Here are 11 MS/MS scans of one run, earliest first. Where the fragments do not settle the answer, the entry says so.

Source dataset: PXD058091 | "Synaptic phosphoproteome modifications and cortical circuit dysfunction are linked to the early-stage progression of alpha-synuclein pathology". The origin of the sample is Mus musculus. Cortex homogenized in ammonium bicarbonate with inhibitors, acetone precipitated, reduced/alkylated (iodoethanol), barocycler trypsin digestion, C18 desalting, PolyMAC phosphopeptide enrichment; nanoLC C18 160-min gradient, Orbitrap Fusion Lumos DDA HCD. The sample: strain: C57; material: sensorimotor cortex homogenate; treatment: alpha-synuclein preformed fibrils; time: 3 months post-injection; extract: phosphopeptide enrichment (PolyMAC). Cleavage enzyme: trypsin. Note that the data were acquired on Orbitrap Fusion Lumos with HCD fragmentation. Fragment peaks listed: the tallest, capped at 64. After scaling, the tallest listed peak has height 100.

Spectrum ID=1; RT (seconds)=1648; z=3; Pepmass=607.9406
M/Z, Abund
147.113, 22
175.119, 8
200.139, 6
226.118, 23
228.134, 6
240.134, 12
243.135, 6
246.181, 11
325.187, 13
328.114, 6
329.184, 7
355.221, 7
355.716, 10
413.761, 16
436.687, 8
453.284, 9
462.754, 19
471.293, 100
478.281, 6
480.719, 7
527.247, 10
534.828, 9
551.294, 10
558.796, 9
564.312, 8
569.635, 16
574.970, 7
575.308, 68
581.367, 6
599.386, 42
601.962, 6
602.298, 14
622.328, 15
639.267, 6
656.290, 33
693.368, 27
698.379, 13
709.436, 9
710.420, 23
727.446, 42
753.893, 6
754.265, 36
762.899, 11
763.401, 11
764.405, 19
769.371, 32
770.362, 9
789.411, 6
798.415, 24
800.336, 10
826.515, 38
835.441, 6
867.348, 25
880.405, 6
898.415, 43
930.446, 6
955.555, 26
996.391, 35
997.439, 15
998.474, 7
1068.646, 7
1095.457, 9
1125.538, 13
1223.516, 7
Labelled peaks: 175.119 = y1, 480.719 = b10-H3PO4²⁺, 551.294 = y4, 622.328 = y5, 693.368 = y6, 764.405 = y7, 835.441 = y8
Match: TGS[Phospho]QHGPQNAAAATFQR
Confidence in the match: about even
Runners-up: T[Phospho]GSQHGPQNAAAATFQR (about even)
Localization is not certain.

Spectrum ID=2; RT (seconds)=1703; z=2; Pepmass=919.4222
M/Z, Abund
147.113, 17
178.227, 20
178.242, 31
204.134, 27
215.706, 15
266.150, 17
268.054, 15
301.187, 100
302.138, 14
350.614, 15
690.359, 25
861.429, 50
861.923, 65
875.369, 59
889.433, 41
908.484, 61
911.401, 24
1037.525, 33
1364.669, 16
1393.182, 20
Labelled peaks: 147.113 = y1, 204.134 = y2, 266.150 = internal-PPA, 301.187 = y3, 908.484 = y10, 1037.525 = y11
Match: QES[Phospho]FTKEPTSGPPAPGK
Confidence in the match: about even
Runners-up: QESFT[Phospho]KEPTSGPPAPGK (about even)
Localization is not certain.

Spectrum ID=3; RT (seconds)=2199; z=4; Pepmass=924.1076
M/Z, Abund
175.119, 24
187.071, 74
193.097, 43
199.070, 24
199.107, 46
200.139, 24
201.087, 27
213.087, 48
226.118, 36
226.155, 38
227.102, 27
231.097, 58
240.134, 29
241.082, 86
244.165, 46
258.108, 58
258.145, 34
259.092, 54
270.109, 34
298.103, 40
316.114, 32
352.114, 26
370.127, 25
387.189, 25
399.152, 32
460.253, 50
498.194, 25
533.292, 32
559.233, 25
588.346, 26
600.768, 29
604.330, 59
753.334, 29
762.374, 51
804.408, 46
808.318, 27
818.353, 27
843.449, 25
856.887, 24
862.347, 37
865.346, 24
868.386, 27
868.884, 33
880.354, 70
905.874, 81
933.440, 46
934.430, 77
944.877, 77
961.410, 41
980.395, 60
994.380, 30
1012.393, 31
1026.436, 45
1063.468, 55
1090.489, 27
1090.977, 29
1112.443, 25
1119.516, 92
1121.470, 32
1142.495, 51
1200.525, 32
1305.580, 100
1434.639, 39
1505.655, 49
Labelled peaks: 187.071 = b2, 258.108 = internal-AEG, 258.145 = y2-H2O, 298.103 = internal-EGE-H2O, 316.114 = internal-EGE, 387.189 = y3-H2O, 533.292 = y4, 604.330 = y5, 753.334 = y14²⁺, 804.408 = y7, 868.386 = y16²⁺, 868.884 = y16²⁺+i, 961.410 = y18²⁺, 1119.516 = y10, 1305.580 = y12, 1505.655 = y14
Match: EGSS[Phospho]EKDEGEQEEEEGETEAEGEGEEAEAKEEK
Confidence in the match: about even
Runners-up: EGS[Phospho]SEKDEGEQEEEEGETEAEGEGEEAEAKEEK (less likely)
Localization is not certain.

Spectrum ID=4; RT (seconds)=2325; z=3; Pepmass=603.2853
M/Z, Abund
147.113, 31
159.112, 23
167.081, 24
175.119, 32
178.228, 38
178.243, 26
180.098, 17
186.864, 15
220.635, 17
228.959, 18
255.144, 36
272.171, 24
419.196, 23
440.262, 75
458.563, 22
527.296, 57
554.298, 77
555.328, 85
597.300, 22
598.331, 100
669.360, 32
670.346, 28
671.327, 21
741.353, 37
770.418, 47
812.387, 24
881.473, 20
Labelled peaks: 159.112 = a2, 175.119 = y1, 220.635 = y4²⁺, 255.144 = y2-NH3, 272.171 = y2, 440.262 = y4, 527.296 = y5, 598.331 = y6, 669.360 = y7, 670.346 = y14-H2O²⁺, 741.353 = b8-H3PO4, 770.418 = y8, 812.387 = b9-H3PO4
Match: SVS[Phospho]PPGYAAQTAASPAPR
Confidence in the match: about even
Runners-up: S[Phospho]VSPPGYAAQTAASPAPR (about even)
Localization is not certain.

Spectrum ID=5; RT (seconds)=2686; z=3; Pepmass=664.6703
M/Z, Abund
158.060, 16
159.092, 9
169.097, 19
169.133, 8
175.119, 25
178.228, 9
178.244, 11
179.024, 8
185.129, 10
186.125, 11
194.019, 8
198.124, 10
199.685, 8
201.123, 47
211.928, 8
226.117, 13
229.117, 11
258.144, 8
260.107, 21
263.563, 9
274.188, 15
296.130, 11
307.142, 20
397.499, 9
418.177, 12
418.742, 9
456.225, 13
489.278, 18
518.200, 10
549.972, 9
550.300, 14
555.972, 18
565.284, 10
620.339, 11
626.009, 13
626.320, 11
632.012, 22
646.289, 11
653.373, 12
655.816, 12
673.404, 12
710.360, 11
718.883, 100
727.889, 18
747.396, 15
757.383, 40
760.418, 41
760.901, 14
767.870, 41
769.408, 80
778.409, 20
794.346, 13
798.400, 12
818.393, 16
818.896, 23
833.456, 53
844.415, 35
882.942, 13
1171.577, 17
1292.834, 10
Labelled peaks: 175.119 = y1, 185.129 = internal-AL, 201.123 = a2, 229.117 = b2, 489.278 = y4, 626.320 = y17³⁺, 632.012 = prec-H3PO4³⁺, 673.404 = y6, 718.883 = y14-H3PO4²⁺, 760.418 = y7, 767.870 = y14²⁺, 769.408 = y15-H3PO4²⁺, 818.393 = y15²⁺, 818.896 = y15²⁺+i, 833.456 = y16-H3PO4²⁺
Match: DLKTPRPGS[Phospho]AESALSVQR
Confidence in the match: more likely than not

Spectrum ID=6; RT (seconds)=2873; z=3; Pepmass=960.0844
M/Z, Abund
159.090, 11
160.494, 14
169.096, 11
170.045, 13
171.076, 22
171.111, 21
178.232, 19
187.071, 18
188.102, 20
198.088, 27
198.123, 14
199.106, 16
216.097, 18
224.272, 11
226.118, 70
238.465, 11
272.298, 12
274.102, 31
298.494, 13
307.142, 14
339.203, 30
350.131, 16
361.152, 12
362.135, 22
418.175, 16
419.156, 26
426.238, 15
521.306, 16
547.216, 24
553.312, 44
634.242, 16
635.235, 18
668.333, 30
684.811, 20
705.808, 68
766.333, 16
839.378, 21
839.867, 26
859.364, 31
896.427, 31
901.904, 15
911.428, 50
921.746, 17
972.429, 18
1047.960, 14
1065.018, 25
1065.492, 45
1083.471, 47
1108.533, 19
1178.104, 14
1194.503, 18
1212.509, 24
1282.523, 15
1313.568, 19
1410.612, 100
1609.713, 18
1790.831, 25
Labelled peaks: 187.071 = internal-GE, 188.102 = a2, 198.088 = b2-H2O, 198.123 = internal-PQ-CO, 199.106 = y3²⁺, 216.097 = b2, 226.118 = internal-PQ, 274.102 = internal-GES, 339.203 = internal-PQL, 361.152 = b3-H2O, 362.135 = b3-NH3, 418.175 = b4-H2O, 419.156 = b4-NH3, 547.216 = b5-H2O, 553.312 = y4, 634.242 = b6-H2O, 635.235 = b6-NH3, 668.333 = y5, 705.808 = y12²⁺, 766.333 = y6-NH3, 839.378 = y15-H3PO4²⁺, 859.364 = b8-H2O, 911.428 = y7, 972.429 = b9-H2O, 1065.018 = y19-H3PO4²⁺, 1065.492 = y18²⁺, 1083.471 = y9, 1108.533 = y20-H3PO4²⁺, 1194.503 = y10-H2O, 1212.509 = y10, 1313.568 = y11, 1410.612 = y12, 1790.831 = y16-H3PO4
Match: QSYGESPQLLS[Phospho]PTPTEGDQDDRSYK
Confidence in the match: more likely than not
Runners-up: QSYGESPQLLSPT[Phospho]PTEGDQDDRSYK (less likely)
Localization is not certain.

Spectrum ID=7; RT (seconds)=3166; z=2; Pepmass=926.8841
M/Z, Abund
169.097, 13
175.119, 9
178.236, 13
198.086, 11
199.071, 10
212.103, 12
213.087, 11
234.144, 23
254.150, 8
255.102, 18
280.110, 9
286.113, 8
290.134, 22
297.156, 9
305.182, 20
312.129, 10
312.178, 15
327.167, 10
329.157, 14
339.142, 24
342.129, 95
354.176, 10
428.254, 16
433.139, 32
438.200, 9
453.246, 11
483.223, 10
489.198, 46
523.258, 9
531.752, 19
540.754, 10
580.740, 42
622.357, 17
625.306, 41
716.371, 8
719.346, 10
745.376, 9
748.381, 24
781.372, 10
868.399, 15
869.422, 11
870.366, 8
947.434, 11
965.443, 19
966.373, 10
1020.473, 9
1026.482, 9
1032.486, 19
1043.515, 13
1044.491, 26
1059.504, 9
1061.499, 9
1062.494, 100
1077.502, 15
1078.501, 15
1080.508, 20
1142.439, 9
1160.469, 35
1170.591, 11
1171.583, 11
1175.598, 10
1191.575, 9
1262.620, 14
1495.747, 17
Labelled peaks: 175.119 = y1, 312.178 = y2, 433.139 = b3, 483.223 = y9-H3PO4²⁺, 531.752 = y10-H3PO4²⁺, 580.740 = y10²⁺, 625.306 = y5, 868.399 = y8-H3PO4, 965.443 = y9-H3PO4, 966.373 = y8, 1062.494 = y10-H3PO4, 1160.469 = y10
Match: [Acetyl]-TEC[Carbamidomethyl]FLPPSSS[Phospho]PSEHR
Confidence in the match: highly likely
Runners-up: [Acetyl]-TEC[Carbamidomethyl]FLPPSS[Phospho]SPSEHR (less likely)
Localization is not certain.

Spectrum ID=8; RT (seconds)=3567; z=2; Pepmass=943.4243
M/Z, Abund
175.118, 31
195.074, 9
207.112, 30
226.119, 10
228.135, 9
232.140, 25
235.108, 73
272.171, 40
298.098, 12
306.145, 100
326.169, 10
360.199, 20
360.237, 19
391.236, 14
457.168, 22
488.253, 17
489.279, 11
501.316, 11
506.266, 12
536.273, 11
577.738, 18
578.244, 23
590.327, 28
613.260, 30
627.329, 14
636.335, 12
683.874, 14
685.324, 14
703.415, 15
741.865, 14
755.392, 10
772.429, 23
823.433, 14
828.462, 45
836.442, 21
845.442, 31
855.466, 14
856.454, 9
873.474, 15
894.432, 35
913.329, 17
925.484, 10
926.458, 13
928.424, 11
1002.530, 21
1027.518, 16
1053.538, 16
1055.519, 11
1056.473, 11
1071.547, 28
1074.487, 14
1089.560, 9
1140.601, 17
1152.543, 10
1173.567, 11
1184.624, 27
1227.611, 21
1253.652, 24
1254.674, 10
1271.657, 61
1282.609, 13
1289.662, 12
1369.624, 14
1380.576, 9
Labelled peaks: 175.118 = y1, 207.112 = a2, 232.140 = y2, 235.108 = b2, 306.145 = b3, 360.237 = y3, 488.253 = b5-H2O, 489.279 = y4, 506.266 = b5, 590.327 = y5, 685.324 = y12-H3PO4²⁺, 703.415 = y6, 741.865 = y13-H3PO4²⁺, 772.429 = y7-H3PO4, 873.474 = y8-H3PO4, 894.432 = prec-H3PO4²⁺, 1002.530 = y9-H3PO4, 1282.609 = y11-H3PO4, 1369.624 = y12-H3PO4, 1380.576 = y11
Match: YAALSLS[Phospho]ETS[Phospho]LTEKGR
Confidence in the match: highly likely
Runners-up: YAALS[Phospho]LSETS[Phospho]LTEKGR (less likely)
Localization is not certain.

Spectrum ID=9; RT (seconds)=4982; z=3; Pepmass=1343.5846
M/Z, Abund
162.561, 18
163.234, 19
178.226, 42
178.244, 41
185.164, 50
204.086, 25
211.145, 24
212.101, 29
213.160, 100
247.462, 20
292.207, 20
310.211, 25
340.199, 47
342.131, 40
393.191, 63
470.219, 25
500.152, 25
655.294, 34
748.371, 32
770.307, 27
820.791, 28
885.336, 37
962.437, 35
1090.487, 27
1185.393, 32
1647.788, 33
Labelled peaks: 185.164 = a2, 213.160 = b2, 310.211 = internal-PLV, 340.199 = internal-PNK, 342.131 = internal-PDE, 393.191 = y3, 655.294 = y5, 770.307 = y6, 885.336 = y7, 1647.788 = b15-H2O
Match: LVVPNKGYSSLDQS[Phospho]PDEKPLVALDTDS[Phospho]DDDFDMSR
Confidence in the match: less likely
Runners-up: LVVPNKGYSSLDQS[Phospho]PDEKPLVALDT[Phospho]DSDDDFDMSR (less likely); LVVPNKGYSSLDQSPDEKPLVALDT[Phospho]DS[Phospho]DDDFDMSR (less likely); LVVPNKGYS[Phospho]SLDQSPDEKPLVALDTDS[Phospho]DDDFDMSR (less likely)
Localization is not certain.

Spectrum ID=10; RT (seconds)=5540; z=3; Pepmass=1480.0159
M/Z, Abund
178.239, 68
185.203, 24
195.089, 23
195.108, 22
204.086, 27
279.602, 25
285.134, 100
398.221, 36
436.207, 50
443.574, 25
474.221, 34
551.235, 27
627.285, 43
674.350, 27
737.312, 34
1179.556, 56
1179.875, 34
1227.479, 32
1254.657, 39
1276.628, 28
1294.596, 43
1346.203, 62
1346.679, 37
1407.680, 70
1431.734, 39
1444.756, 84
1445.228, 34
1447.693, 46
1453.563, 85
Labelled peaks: 285.134 = b2, 398.221 = b3, 436.207 = y4, 551.235 = y5, 627.285 = b5, 737.312 = y6, 1227.479 = y10, 1294.596 = b11, 1346.203 = b24²⁺, 1407.680 = b12, 1453.563 = y12
Match: FHLNDLAC[Carbamidomethyl]HSVLPLLLTSSHHNALLT[Phospho]PESDC[Carbamidomethyl]QWDSDSK
Confidence in the match: more likely than not

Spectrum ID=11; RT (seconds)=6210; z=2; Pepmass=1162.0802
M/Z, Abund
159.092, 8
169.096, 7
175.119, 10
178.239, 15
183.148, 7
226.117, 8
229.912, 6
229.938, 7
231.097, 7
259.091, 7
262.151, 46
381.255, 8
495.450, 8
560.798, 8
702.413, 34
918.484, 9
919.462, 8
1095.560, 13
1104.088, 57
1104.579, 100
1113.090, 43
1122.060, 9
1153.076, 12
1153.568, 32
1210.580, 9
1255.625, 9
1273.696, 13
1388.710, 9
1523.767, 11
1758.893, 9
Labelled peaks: 175.119 = y1, 262.151 = y2, 702.413 = y6, 918.484 = y8, 1113.090 = prec-H3PO4²⁺, 1153.076 = prec-H2O²⁺, 1153.568 = prec-NH3²⁺, 1273.696 = y11, 1388.710 = y12, 1523.767 = b13-H3PO4, 1758.893 = y15
Match: QRS[Phospho]LEQLDELITDLVIDSR
Confidence in the match: highly likely